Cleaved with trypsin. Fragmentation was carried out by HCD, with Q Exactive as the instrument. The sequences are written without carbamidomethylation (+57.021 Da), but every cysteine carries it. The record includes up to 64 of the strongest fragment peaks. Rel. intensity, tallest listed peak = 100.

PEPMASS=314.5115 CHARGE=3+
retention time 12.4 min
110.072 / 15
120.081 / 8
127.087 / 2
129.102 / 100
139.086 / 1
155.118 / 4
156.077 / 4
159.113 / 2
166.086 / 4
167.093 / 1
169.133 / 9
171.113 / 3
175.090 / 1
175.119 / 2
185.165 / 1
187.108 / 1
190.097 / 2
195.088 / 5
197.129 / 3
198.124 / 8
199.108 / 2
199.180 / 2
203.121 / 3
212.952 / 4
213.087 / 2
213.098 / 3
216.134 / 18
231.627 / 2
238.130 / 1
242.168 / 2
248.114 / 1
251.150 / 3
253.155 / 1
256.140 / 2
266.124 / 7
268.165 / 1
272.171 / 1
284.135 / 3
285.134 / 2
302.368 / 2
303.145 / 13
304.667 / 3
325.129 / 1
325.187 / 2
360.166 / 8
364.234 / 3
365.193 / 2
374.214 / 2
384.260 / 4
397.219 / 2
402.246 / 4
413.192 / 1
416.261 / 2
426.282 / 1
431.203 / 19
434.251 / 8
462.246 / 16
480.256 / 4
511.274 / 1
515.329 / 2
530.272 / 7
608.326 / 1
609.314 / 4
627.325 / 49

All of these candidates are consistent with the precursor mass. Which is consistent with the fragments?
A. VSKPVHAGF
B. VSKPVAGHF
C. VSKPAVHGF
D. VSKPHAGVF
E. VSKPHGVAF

B. Matches among the b and y ions: 5 for A, 7 for B, 5 for C, 4 for D and 4 for E.

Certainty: 0.99
Peak assignments: y1 = 166.086; y2 = 303.145; y3 = 360.166; y4 = 431.203; y5 = 530.272; y6 = 627.325; b2 = 187.108; y2-H2O = 285.134; y4-H2O = 413.192; a2 = 159.113; AGH internal = 266.124; PVA internal = 268.165; PVAG internal = 325.187; VAGH internal = 365.193; PVAGH internal = 462.246; H immonium = 110.072; F immonium = 120.081